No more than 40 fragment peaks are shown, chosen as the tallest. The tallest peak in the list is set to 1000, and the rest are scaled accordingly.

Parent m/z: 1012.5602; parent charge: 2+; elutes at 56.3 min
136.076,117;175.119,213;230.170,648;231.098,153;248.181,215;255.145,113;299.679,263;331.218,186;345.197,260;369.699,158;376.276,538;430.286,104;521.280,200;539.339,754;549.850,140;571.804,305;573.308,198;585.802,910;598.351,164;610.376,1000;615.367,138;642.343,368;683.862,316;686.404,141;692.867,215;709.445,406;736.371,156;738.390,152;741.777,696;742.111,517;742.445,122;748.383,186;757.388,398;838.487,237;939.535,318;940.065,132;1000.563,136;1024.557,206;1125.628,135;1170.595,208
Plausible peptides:
  [TMT6plex]-TVGQALSNPPANYPLPR - 90%
Mods: a TMT 6/10/11-plex tag on the N-terminus
Elemental formula: C88[13C]4H147N24[15N]O26
Calculated monoisotopic mass: 2023.1054 Da
Error: +0.2 ppm
Matched intensity: 17%
Bonds covered: 6 of 16
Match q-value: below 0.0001
Neutral mass: 2023.106 Da
Residues whose order the peaks leave open: G3-Q4, L6-N8, P9-P16
Fragment matches: 175.119 [y1] | 1024.557 [y9] | 331.218 [b1] | 430.286 [b2] | 615.367 [b4] | 686.404 [b5] | 1000.563 [b8] | 255.145 [y2-NH3] | 136.076 [imm(Y)] | 230.170 [cleaved tag]

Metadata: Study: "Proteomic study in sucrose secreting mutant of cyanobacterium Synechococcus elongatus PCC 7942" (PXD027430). Sample from Synechococcus elongatus PCC 7942 = FACHB-805. Protein pellets digested with trypsin in ammonium bicarbonate/trifluoroethanol after TCEP/iodoacetamide; C18 StageTip cleanup; TMT labelling, pooled, SepPak cleanup; nanoLC C18 125 min gradient; Q Exactive HF-X, top-10 HCD. The sample: strain: PCC 7942. Proteins were subjected to digestion with trypsin.